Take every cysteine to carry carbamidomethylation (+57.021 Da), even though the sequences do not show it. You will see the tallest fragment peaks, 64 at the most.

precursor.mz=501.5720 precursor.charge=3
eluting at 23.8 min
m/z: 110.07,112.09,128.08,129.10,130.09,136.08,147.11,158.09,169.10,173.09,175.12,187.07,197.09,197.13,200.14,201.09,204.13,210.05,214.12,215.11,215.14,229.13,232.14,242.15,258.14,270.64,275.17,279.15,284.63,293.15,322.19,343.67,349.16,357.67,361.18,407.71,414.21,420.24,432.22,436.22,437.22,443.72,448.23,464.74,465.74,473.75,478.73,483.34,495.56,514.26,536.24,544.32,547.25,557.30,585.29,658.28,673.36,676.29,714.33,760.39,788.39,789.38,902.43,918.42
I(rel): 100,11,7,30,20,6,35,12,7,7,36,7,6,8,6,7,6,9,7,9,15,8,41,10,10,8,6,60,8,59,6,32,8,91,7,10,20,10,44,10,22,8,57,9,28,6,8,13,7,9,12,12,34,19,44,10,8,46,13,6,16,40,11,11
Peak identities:
* 175.12 = y1 +R
* 232.14 = y2 +G
* 361.18 = y3 +E
* 432.22 = y4 +A
* 547.25 = y5 +D
* 676.29 = y6 +E
* 789.38 = y7 +L
* 918.42 = y8 +E
* 448.23 = b3 +RYQ
* 585.29 = b4 +H
* 293.15 = b4++
* 714.33 = b5 +E
* 357.67 = b5++
* 414.21 = b6++ +L
* 478.73 = b7++ +E
* 536.24 = b8++ +D
* 158.09 = y1-NH3
* 215.11 = y2-NH3
* 658.28 = y6-H2O
* 284.63 = b4-NH3++
* 349.16 = b5-NH3++
* 420.24 = a3
* 557.30 = a4
* 495.56 = prec-H2O+++
* 173.09 = int(AE-CO)
* 187.07 = int(DA)
* 201.09 = int(AE)
* 110.07 = immonium H
* 112.09 = immonium R-NH3
* 136.08 = immonium Y
Match: RYQHELEDAEGR
Est. probability: 0.99
Modified residues: none | Monoisotopic mass: 1501.6910 Da | Error: +2.1 ppm | Cleavages seen: 9 of 11 | From protein: Paramyosin (unc-15, P10567) | Location: 826-837 | Measured neutral mass: 1501.694 Da
Likely also present: VNDELQQR (2+, m/z 501.26): b2 214.12, y4 544.32, y5 673.36, y6 788.39, y7 902.43

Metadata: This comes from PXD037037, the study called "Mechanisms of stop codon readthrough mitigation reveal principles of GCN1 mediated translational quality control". The study's record names Caenorhabditis elegans and Homo sapiens. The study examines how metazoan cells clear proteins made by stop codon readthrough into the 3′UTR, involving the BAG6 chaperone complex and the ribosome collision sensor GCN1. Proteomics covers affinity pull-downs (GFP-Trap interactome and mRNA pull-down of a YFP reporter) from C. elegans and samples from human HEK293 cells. The protein sample was treated with trypsin for digestion. Instrument: Q Exactive HF (fragmentation by HCD).